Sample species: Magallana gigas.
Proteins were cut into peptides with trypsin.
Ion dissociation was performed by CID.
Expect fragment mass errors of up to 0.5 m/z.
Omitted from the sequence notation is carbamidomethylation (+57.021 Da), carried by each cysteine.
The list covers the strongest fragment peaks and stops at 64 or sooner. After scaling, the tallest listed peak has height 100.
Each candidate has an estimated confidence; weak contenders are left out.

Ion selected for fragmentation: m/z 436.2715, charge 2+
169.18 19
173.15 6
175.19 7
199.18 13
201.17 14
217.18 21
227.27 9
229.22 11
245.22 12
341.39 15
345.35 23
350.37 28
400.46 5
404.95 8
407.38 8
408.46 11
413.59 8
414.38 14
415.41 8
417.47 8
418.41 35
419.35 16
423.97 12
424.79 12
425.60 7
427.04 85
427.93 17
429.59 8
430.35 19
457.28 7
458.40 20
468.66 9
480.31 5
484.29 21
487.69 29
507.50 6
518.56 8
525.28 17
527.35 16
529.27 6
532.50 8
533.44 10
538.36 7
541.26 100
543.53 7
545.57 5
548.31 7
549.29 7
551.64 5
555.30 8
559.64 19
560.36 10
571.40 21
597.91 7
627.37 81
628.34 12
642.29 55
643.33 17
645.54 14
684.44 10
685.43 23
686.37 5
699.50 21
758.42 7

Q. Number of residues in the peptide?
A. Residues: 8.

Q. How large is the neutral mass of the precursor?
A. 870.528 Da = 2 × (m/z − 1.00728).

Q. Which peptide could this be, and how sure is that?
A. TAQILGIR
Match confidence: highly likely
Next best: n/a

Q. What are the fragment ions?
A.
173.15  b2
175.19  y1
345.35  y3
350.37  y6++
414.38  b4
427.04  parent-H2O++
458.40  y4
527.35  b5
571.40  y5
699.50  y6

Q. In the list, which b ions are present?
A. b2, b4 and b5.

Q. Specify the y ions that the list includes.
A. y1, y3, y4, y5 and y6.

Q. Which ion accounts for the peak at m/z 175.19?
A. m/z 175.19 is due to y1, that is, the last residue (R), charge 1+.

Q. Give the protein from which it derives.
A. Calpain catalytic domain-containing protein (A0A8W8M7F7), residues 413 to 420 (not unique: other genes encoding it, 1).